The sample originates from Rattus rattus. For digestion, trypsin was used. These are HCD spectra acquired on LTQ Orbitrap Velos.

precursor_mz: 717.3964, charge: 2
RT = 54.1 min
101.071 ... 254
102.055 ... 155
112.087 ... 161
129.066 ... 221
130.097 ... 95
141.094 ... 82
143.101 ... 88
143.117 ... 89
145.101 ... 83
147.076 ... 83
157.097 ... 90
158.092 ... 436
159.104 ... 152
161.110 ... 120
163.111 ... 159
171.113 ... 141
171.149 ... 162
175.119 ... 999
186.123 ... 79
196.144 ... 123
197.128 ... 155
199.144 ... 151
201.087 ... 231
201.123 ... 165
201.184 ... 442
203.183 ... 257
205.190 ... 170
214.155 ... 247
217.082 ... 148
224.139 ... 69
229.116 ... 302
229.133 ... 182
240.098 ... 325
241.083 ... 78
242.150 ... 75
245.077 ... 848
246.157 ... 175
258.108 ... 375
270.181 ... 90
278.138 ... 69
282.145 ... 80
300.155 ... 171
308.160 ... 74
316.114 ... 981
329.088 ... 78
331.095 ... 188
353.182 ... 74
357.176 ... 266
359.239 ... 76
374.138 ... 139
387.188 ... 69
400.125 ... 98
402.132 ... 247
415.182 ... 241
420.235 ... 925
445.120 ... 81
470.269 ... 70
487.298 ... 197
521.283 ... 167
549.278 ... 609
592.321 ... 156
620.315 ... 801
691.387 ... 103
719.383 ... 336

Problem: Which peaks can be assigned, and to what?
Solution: 175.119 (y1), 246.157 (y2), 359.239 (y3), 487.298 (y4), 420.235 (b1), 549.278 (b2), 620.315 (b3), 719.383 (b4), 158.092 (y1-NH3), 229.133 (y2-NH3), 470.269 (y4-NH3), 300.155 (y5-NH3++), 521.283 (a2), 592.321 (a3), 691.387 (a4), 270.181 (internal-AVV), 357.176 (internal-VEQ), 101.071 (immonium Q), 102.055 (immonium E), 112.087 (immonium R-NH3)

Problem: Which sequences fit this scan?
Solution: [+304.2054]-DEAVVEQIAR - very strong

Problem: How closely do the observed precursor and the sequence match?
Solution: Theoretical m/z 717.3987; mass error -3.2 ppm.

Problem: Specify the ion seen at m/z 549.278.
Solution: The signal at m/z 549.278 is annotated b2: the first 2 residues (DE), charge 1+.

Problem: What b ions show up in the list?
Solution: b1, b2, b3 and b4.

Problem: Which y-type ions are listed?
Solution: y1, y2, y3 and y4.